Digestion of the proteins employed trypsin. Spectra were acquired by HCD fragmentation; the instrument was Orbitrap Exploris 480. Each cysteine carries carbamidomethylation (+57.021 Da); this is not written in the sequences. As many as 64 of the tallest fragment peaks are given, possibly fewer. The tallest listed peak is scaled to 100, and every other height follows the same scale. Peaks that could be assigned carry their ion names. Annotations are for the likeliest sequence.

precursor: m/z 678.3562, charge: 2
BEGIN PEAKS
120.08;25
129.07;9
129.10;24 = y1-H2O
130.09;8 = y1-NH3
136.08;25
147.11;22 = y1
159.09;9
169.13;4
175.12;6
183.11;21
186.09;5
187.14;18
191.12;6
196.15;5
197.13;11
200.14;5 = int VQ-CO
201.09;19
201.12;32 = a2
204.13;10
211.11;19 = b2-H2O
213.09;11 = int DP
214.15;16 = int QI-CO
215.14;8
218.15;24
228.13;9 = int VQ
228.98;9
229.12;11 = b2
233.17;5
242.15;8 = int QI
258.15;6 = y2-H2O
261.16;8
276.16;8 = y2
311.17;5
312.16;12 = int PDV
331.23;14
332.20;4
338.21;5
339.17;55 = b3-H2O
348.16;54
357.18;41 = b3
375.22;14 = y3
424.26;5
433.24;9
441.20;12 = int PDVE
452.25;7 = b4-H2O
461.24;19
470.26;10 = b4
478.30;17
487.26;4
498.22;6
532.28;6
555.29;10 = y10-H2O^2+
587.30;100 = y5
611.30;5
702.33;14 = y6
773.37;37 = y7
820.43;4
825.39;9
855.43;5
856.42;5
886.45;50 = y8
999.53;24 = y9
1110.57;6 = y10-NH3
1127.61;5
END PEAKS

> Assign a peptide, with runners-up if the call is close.
EVQIIADPDVEK, probability 0.99

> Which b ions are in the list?
b2, b3 and b4.